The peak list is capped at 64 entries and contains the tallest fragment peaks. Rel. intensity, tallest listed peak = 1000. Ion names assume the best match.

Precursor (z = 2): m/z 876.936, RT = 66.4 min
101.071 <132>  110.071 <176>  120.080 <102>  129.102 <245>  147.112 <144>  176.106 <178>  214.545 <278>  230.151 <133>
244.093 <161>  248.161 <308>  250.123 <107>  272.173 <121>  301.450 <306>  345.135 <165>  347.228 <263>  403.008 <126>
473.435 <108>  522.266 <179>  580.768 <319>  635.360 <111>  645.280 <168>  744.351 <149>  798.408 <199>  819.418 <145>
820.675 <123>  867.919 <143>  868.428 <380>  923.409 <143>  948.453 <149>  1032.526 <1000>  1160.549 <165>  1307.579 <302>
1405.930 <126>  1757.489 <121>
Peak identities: {"a1": 101.071, "y1-H2O": 129.102, "y1": 147.112, "y2-H2O": 230.151, "y2": 248.161, "y3": 347.228, "b9-H2O^2+": 580.768, "b10-H2O^2+": 645.280, "b12-H2O^2+": 744.351, "precursor-H2O^2+": 867.919, "precursor-NH3^2+": 868.428, "b7": 948.453, "b10": 1307.579}
Potential peptides:
1. QERYEIEETEVVTK | 90%
Chemical formula: C75H121N19O29 | Calculated monoisotopic mass: 1751.8578 Da | Cleavages seen: 5 of 13 | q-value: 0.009 | Precursor neutral mass: 1751.857 Da | Order not fixed by the main ion series: Q1-E7, E8-E10

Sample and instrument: Derived from Sus scrofa domesticus. Proteolysis was carried out with trypsin. Instrument: Q Exactive HF (fragmentation by HCD).